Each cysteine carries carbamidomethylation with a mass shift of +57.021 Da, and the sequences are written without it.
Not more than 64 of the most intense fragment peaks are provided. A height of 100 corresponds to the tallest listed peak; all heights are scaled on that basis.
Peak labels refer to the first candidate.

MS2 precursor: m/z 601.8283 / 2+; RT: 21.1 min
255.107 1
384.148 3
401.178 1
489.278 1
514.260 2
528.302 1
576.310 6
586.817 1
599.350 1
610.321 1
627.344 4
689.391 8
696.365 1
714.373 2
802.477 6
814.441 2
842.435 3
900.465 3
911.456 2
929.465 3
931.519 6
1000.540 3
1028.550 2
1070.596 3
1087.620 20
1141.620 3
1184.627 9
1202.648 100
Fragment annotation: 489.278 y4, 576.310 y5, 689.391 y6, 802.477 y7, 931.519 y8, 1087.620 y9, 401.178 b3, 514.260 b4, 627.344 b5, 714.373 b6, 842.435 b7, 929.465 b8, 1070.596 y9-NH3, 255.107 b2-NH3, 384.148 b3-NH3, 610.321 b5-NH3, 696.365 b6-H2O, 911.456 b8-H2O, 599.350 a5, 814.441 a7, 1202.648 precursor
Leading candidate: DREILSQSVR
Assignment confidence: very high, 99%
Modifications: none; Elemental formula: C49H87N17O18; Monoisotopic mass: 1201.6415 Da; Bond coverage: 8 of 9; Measured neutral mass: 1201.642 Da; Order not fixed by the main ion series: V9-R10

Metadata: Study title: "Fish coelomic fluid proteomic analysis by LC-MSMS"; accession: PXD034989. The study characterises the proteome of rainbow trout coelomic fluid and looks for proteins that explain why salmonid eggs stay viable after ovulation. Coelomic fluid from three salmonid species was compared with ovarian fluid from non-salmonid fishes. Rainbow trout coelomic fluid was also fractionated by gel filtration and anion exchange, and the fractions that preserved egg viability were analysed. Enzyme used for proteolysis: trypsin. Acquisition was done on timsTOF Pro.